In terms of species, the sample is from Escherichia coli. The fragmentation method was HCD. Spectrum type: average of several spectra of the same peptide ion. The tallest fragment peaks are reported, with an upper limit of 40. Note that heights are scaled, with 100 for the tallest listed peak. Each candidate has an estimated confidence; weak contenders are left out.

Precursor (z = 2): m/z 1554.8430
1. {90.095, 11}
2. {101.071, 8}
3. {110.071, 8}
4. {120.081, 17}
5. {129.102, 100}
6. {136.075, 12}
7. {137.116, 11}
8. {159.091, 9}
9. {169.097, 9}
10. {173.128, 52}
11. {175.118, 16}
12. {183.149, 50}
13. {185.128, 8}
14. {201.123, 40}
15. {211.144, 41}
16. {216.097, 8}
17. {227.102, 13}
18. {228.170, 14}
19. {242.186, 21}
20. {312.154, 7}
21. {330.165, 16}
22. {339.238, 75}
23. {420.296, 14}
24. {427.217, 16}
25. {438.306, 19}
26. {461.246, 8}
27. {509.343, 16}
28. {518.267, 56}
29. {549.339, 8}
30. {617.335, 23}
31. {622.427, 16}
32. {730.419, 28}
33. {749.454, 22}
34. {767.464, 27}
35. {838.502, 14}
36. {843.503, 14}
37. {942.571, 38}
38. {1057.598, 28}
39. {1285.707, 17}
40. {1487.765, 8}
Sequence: SIEPLKVALQDAGLSVSDIDDVILVGGQTR, firm, 99%
PTMs: none | Elemental formula: C135H230N36O47 | Calculated mass: 3107.6714 Da | Protein's organism: Escherichia coli | Order not fixed by the main ion series: S1-I2, L5-V7, L9-V16, S17-D18, I19-D20, G27-T29
Annotation:
* 175.118 = y1
* 461.246 = y4
* 518.267 = y5
* 617.335 = y6
* 730.419 = y7
* 843.503 = y8
* 942.571 = y9
* 1057.598 = y10
* 1285.707 = y12
* 1487.765 = y14
* 201.123 = b2
* 330.165 = b3
* 427.217 = b4
* 767.464 = b7
* 838.502 = b8
* 312.154 = b3-H2O
* 749.454 = b7-H2O
* 173.128 = a2
* 183.149 = internal-PL-CO
* 185.128 = internal-AL
* 211.144 = internal-PL
* 227.102 = internal-EP
* 228.170 = internal-KV
* 242.186 = internal-LK
* 339.238 = internal-PLK
* 438.306 = internal-PLKV
* 509.343 = internal-PLKVA
* 622.427 = internal-PLKVAL
* 101.071 = immonium Q